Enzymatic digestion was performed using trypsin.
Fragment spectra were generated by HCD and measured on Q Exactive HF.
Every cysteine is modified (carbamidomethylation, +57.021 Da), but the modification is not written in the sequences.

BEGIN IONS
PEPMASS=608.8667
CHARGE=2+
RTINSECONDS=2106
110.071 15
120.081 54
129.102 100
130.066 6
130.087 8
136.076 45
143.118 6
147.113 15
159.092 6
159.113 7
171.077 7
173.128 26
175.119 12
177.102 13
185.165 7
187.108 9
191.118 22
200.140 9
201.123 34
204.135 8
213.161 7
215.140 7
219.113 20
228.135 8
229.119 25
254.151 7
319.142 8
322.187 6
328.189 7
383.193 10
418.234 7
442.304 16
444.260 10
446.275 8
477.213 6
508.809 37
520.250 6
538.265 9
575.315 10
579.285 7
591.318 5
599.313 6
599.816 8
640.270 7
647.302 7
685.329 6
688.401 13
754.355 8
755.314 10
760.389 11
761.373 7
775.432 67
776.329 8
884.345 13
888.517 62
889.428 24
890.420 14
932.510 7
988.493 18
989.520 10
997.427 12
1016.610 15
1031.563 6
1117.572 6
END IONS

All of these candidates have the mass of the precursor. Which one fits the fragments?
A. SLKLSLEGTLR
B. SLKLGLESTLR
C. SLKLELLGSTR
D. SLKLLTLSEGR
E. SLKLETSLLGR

Answer: A
Per candidate, the matched b and y ions number 10 for A, 7 for B, 7 for C, 7 for D and 7 for E.

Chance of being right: 99%
Peak identities:
y1 +R	175.12
y4 +GTL	446.28
y5 +E	575.32
y6 +L	688.40
y7 +S	775.43
y8 +L	888.52
y9 +K	1016.61
y9²⁺	508.81
b2 +SL	201.12
b4 +KL	442.30
a2	173.13